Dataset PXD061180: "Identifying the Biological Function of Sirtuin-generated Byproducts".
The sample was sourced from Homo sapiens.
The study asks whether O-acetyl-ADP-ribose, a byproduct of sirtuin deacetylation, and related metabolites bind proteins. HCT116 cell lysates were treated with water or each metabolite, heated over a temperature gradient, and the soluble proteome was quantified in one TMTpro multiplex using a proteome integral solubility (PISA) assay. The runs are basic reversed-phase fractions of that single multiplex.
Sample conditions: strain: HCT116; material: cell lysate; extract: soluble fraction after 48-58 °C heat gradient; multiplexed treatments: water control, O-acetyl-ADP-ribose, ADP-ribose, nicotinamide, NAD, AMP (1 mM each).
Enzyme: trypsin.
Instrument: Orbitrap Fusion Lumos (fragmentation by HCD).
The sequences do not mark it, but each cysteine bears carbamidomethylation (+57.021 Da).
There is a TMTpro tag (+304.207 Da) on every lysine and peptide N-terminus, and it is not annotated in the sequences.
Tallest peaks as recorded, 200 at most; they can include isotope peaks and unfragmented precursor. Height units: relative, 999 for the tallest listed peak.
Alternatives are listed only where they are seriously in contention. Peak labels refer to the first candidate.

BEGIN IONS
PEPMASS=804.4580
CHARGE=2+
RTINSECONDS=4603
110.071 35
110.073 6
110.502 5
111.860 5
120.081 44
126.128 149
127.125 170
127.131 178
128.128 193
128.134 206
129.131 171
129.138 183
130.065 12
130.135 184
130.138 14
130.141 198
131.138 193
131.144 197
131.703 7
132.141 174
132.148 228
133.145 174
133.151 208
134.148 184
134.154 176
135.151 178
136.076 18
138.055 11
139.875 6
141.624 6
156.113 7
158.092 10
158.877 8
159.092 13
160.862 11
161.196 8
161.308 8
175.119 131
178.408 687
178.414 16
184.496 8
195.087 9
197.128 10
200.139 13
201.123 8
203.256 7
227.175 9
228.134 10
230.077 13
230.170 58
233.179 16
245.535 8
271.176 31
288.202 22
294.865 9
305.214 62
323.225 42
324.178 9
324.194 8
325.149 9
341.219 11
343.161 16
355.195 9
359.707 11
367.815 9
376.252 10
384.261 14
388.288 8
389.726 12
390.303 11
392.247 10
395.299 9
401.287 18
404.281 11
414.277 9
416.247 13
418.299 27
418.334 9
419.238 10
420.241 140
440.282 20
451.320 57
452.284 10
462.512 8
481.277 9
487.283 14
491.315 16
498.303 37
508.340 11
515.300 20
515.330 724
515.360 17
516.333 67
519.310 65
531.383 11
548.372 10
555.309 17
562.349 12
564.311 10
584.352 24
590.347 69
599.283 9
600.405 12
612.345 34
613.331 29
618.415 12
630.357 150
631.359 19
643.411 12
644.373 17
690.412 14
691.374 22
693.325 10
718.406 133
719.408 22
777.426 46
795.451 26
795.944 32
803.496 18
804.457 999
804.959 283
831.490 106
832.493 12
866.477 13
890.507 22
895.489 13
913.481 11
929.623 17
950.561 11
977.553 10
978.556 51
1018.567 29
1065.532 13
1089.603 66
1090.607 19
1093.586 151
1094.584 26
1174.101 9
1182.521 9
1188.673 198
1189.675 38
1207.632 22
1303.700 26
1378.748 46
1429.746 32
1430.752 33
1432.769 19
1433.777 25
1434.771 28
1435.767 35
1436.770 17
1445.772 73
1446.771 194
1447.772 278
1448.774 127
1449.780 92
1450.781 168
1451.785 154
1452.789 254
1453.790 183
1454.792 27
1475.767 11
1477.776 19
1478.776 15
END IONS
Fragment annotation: 175.119 (y1 +R), 288.202 (y2 +L), 401.287 (y3 +I), 515.330 (y4 +N), 630.357 (y5 +N(deam)), 777.426 (y6 +F), 890.507 (y7 +I), 1018.567 (y8 +Q), 1089.603 (y9 +A), 1188.673 (y10 +V), 420.241 (b1 +D), 519.310 (b2 +V), 590.347 (b3 +A), 718.406 (b4 +Q), 831.490 (b5 +I), 978.556 (b6 +F), 1093.586 (b7 +N(deam)), 1207.632 (b8 +N), 158.092 (y1-NH3), 271.176 (y2-NH3), 384.261 (y3-NH3), 498.303 (y4-NH3), 613.331 (y5-NH3), 392.247 (a1), 491.315 (a2), 562.349 (a3), 690.412 (a4), 803.496 (a5), 950.561 (a6), 795.451 (precursor-H2O^2), 795.944 (precursor-NH3^2), 804.457 (precursor^2), 200.139 (int(NI-CO)), 227.175 (int(IL)), 228.134 (int(NI)), 230.077 (int(N(deam)N)), 341.219 (int(NIL)), 343.161 (int(N(deam)NI)), 120.081 (imm. F), 305.214 (intact tag), 126.128 (reporter), 127.125 (reporter), 127.131 (reporter), 128.128 (reporter), 128.134 (reporter), 129.131 (reporter), 129.138 (reporter), 130.135 (reporter), 130.138 (reporter), 130.141 (reporter), 131.138 (reporter), 131.144 (reporter), 132.141 (reporter), 132.148 (reporter), 133.145 (reporter), 133.151 (reporter), 134.148 (reporter), 134.154 (reporter), 135.151 (reporter), 516.333 (y4 iso1), 631.359 (y5 iso1), 719.408 (b4 iso1), 804.959 (precursor^2 iso1), 832.493 (b5 iso1), 1090.607 (y9 iso1), 1094.584 (b7 iso1), 1189.675 (y10 iso1)
Likeliest peptide: DVAQIFN(deam)NILR (confidence 0.99)
Modified residues: deamidation on N7
Bonds covered: 10 of 10
Source protein: Calcium-binding protein 39 (CAB39, Q9Y376)
Protein positions: 97-107
Protein's organism: Homo sapiens
Precursor neutral mass: 1606.901 Da